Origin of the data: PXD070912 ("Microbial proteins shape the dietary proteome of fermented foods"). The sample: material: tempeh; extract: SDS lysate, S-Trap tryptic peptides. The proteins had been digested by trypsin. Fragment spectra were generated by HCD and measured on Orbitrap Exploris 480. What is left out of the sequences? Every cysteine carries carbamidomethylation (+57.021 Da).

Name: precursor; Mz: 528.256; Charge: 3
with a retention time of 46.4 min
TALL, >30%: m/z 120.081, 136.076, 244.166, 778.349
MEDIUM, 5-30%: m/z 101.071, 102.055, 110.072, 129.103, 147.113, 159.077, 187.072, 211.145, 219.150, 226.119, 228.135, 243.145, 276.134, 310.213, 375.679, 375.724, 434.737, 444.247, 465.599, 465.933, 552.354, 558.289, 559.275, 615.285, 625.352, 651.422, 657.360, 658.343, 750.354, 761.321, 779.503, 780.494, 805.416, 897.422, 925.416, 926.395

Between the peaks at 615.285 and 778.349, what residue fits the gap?
For a gap of 163.064, the match is tyrosine (Y), with residue mass 163.063.

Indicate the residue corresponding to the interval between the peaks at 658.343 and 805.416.
The interval measures 147.073 and matches phenylalanine (F), residue mass 147.068.

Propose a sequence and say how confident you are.
NQRESYFVDAQ(+0.98)PK (confidence 98%)

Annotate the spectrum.
101.071	immonium Q
102.055	immonium E
120.081	immonium F
129.103	y(1)-H2O
136.076	immonium Y
147.113	y(1)
159.077	internal DA-CO
187.072	internal DA
244.166	y(2)
444.247	y(4)
559.275	y(5)
615.285	b(5)
658.343	y(6)
750.354	a(6)
761.321	b(6)-NH3
778.349	b(6)
805.416	y(7)
897.422	a(7)
925.416	b(7)

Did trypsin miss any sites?
Missed cleavage count: 1; located after R3.

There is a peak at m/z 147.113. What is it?
The signal at m/z 147.113 is annotated y(1): the last residue (K), charge 1+.

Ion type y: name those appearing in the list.
y1, y2, y4, y5, y6 and y7.